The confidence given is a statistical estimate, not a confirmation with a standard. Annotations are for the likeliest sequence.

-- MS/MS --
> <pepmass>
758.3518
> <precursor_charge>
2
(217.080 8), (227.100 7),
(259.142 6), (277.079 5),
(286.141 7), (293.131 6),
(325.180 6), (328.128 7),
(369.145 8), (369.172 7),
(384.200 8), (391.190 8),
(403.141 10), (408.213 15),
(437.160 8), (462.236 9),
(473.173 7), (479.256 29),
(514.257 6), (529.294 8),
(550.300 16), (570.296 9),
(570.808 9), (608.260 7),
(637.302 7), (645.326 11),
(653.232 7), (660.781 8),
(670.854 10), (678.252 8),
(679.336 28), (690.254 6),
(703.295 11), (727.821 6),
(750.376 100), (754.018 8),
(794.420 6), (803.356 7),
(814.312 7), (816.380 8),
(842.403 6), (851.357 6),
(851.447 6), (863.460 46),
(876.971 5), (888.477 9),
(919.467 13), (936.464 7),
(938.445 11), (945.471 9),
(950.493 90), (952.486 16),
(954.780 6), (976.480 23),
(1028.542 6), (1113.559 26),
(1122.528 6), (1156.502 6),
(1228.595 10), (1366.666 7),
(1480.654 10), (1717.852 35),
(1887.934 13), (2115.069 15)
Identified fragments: 479.256 -> y4 | 550.300 -> y5 | 679.336 -> y6 | 750.376 -> y7 | 863.460 -> y8 | 950.493 -> y9 | 1113.559 -> y10 | 1228.595 -> y11 | 403.141 -> b4 | 653.232 -> b6 | 391.190 -> y3-NH3 | 462.236 -> y4-NH3 | 217.080 -> internal-DT
Best match: ADTDYSIAEAAFNK
Confidence in the match: confident
Competing matches: nothing close
Elemental formula: C66H98N16O25
Error: +0.1 ppm
Matched intensity: 46%
Bond coverage: 8 of 13
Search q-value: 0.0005

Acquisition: Taxon: Mus musculus. Conditions of this sample: material: sperm from caudal epididymis; time: 8 weeks old; multiplexed genotypes: Tmem232 knockout and wild type. Proteolytic enzyme: trypsin. Which instrument? timsTOF Pro. Fragment m/z values are singly charged equivalents where a charge could be assigned, and as recorded otherwise.